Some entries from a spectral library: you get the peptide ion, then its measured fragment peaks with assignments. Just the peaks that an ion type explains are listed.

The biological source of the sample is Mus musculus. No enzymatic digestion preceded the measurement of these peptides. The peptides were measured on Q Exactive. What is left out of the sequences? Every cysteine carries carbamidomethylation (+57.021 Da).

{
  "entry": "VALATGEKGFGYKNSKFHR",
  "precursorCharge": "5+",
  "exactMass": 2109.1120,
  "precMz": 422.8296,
  "x": [102.056, 110.072, 120.081, 136.076, 143.118, 145.097, 157.134, 159.077, 171.113, 173.092, 175.119, 185.129, 312.178, 458.760, 459.247, 587.345, 674.374, 771.392, 788.415, 899.479, 904.959, 916.515, 1136.595, 1283.663, 1323.670, 1340.685, 1451.753, 1468.780, 1597.819, 1636.821, 1654.842, 1737.875, 1755.896, 1808.919, 1826.929, 1921.991, 1940.010],
  "relInt": [2, 4, 4, 3, 10, 3, 24, 1, 5, 2, 6, 11, 2, 2, 7, 2, 6, 2, 12, 2, 1, 2, 6, 3, 3, 21, 2, 17, 3, 3, 34, 7, 72, 23, 100, 9, 9],
  "label": ["Imm-E", "Imm-H", "Imm-F", "Imm-Y", "a2", "internal-AT-28", "internal-AL-28", "internal-TG", "b2", "internal-AT", "y1", "internal-AL", "y2", "y7^2", "y3", "y4", "y5", "y6-17", "y6", "y7-17", "y16-18^2", "y7", "y9", "y10", "y11-17", "y11", "y12-17", "y12", "y13", "y14-18", "y14", "y15-18", "y15", "y16-18", "y16", "y17-18", "y17"]
}
Posterior probability: 0.99

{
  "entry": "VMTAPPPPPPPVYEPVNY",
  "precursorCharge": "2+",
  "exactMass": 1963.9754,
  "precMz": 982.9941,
  "x": [102.055, 104.054, 136.075, 182.081, 203.121, 231.116, 279.097, 296.124, 311.171, 314.152, 332.161, 385.189, 403.198, 475.209, 492.244, 554.294, 585.341, 683.336, 694.357, 974.490, 1174.576, 1271.624, 1368.664],
  "relInt": [7, 8, 52, 10, 9, 17, 32, 56, 44, 12, 8, 14, 9, 14, 100, 9, 16, 28, 8, 30, 14, 22, 18],
  "label": ["Imm-E", "Imm-M", "Imm-Y", "y1", "a2", "b2", "y2-17", "y2", "internal-PVN", "b3-18", "b3", "b4-18", "b4", "y4-17", "y4", "internal-PPPVY", "internal-PPPPPV", "internal-PPPVYE", "b7", "p-17^2", "y10", "y11", "y12"]
}
Posterior probability: 0.99